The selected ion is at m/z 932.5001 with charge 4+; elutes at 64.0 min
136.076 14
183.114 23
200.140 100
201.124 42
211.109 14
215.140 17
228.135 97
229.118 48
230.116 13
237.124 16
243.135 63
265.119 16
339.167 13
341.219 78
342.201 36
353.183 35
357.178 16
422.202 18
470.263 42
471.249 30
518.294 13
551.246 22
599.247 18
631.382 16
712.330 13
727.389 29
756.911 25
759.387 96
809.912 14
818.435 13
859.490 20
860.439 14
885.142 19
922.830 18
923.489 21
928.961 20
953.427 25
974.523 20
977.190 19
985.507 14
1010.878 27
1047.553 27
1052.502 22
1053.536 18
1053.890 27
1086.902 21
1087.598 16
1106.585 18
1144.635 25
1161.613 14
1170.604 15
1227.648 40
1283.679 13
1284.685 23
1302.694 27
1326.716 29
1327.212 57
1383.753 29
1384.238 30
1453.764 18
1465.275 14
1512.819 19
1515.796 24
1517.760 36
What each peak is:
136.08  imm(Y)
183.11  internal IS-H2O
200.14  a2+
201.12  internal IS
211.11  b2-NH3+
215.14  internal LE-CO
228.14  b2+
229.12  internal EV
230.12  internal QT
237.12  internal TY-CO
243.14  internal LE
265.12  internal TY
339.17  internal EVQ-H2O
341.22  b3+
342.20  internal LEV
353.18  internal PPAS
357.18  internal EVQ
470.26  b4+
727.39  y14-CH4SO++
759.39  y14++
809.91  y15++
818.44  y22+++
860.44  y16++
885.14  y24+++
922.83  y25+++
928.96  y17++
953.43  y8+
977.19  y26+++
985.51  y18++
1010.88  y27+++
1052.50  y9+
1053.54  y28+++
1106.59  y20++
1161.61  b10+
1170.60  y21++
1283.68  y23++
1327.21  y24++
1383.75  y25++
1453.76  y14-CH4SO+
1465.28  y26++
1515.80  y27++
1517.76  y14+
Candidate sequences:
1. NLLEVQTYISILQQ(deam)IIHTTPPASIVTSGM(ox)REEK [moderate, 75%]
2. NLLEVQTYISILQ(deam)QIIHTTPPASIVTSGM(ox)REEK [very weak, 20%]
These differ only in where the modification sits.
Source protein: Filensin (BFSP1, Q12934); Residues: 179-211; Taxon: Homo sapiens; Observed mass: 3725.971 Da

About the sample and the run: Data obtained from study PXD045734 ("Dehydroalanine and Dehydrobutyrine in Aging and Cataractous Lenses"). The biological source of the sample is Homo sapiens. Recorded for this sample: material: lens fiber cells; extract: urea-insoluble fraction; lens region: outer nucleus. Peptides were generated by digestion with trypsin. Fragmentation by HCD; spectra measured on Q Exactive.